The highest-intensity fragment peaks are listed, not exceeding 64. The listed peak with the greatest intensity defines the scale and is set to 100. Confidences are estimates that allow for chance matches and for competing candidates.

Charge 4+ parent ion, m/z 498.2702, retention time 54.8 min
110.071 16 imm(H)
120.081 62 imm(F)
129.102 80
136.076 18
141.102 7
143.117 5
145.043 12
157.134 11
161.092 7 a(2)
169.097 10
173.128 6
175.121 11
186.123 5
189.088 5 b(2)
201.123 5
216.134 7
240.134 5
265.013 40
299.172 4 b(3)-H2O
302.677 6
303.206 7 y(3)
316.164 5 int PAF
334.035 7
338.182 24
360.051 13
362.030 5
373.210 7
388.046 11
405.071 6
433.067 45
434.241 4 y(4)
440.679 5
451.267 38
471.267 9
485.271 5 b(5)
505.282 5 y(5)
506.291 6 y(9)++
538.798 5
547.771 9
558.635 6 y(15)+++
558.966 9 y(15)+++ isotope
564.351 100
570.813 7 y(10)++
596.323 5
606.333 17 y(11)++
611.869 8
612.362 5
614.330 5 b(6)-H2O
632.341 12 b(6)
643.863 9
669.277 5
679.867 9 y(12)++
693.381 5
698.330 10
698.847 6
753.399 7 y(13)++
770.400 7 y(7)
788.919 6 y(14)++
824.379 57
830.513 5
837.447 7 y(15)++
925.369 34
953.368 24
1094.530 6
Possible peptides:
  TSKPAFFAEKLHQAMKGV, probability 99%
Chemical formula: C91H144N24O24S
Precursor mass error: +0.5 ppm
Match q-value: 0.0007
Source protein: Annexin A1 (ANXA1, P04083)
Residues: 272-289
Residues whose order the peaks leave open: T1-S2, K10-L11, H12-Q13, K16-V18

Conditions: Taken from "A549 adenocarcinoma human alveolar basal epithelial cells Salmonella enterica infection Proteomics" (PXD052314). Species in the dataset: Escherichia coli and Homo sapiens. Sample conditions: strain: A549; material: cells. The peptides were not produced by a protease digestion step. Acquisition details: instrument Orbitrap Exploris 480, fragmentation HCD.